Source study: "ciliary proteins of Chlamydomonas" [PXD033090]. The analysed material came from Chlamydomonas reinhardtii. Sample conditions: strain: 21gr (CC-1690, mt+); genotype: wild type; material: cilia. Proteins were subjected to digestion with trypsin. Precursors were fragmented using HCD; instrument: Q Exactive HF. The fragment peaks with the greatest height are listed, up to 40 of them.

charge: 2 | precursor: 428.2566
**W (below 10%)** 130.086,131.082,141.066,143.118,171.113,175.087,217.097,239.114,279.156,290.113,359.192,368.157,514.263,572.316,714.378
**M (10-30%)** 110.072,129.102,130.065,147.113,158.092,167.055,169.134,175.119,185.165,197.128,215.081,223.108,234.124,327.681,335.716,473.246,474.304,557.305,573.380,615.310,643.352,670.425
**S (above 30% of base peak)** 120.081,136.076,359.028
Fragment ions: 158.092 -> a2, 175.119 -> y1, 335.716 -> y6^2, 474.304 -> y4, 670.425 -> y6
Peptide: NAPVVLSR - almost certain, 98%
Molecular formula: C37H66N12O11
Theoretical neutral mass: 854.4974 Da
Cleavages seen: 3 of 7
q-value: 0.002
Protein: adenylate kinase (CHLRE_12g519950v5, A0A2K3D425)
Residues: 112-119
Order taken from the database: N1-A2, P3-V4, V5-S7